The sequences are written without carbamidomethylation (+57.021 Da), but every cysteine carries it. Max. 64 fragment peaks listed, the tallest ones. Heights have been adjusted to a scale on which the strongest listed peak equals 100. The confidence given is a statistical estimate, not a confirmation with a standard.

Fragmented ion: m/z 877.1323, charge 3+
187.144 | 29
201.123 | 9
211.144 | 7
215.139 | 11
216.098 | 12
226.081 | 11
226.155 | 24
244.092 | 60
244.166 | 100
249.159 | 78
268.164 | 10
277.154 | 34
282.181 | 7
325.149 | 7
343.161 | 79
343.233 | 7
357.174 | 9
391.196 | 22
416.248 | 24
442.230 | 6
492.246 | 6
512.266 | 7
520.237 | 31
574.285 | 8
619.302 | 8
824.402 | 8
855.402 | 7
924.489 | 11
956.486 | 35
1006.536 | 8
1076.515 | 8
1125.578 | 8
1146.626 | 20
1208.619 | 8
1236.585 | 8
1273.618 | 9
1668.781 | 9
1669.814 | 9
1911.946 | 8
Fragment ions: 244.166 = y2 +PK | 343.233 = y3 +V | 1125.578 = y10 | 956.486 = y17 2+ | 277.154 = b2 +YL | 391.196 = b3 +N | 520.237 = b4 +E | 619.302 = b5 +V | 226.155 = y2-H2O | 1208.619 = y11-CH4SO | 924.489 = y17-CH4SO 2+ | 249.159 = a2 | 492.246 = a4 | 187.144 = internal LT-CO | 215.139 = internal LT | 216.098 = internal NE-CO | 226.081 = internal NE-H2O | 244.092 = internal NE | 268.164 = internal VPA | 282.181 = internal PAL | 325.149 = internal NEV-H2O | 343.161 = internal NEV | 357.174 = internal LNE | 442.230 = internal NEVV | 512.266 = internal PALTE
Interpretation: YLNEVVPALTEKFNYTSVM(ox)AVPK, very likely, 90%
PTMs: oxidation on M19
Chemical formula: C121H189N27O36S
Cleavages seen: 8 of 22
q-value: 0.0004
Protein match: Large ribosomal subunit protein uL5 (rplE, Q8DS25)
Residues: 9-31
Precursor neutral mass: 2628.375 Da
Residues the ladder does not order: Y1-L2, P7-F13, N14-A20, P22-K23

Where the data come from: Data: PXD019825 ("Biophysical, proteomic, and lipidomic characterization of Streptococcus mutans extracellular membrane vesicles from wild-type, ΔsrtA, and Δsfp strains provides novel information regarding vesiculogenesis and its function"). Taxonomy: Streptococcus mutans serotype C. Recorded for this sample: material: cytoplasmic membrane; medium: Terleckyj defined medium; genotype: srtA deletion. The proteins were cleaved with trypsin. The peptides were measured on Q Exactive HF.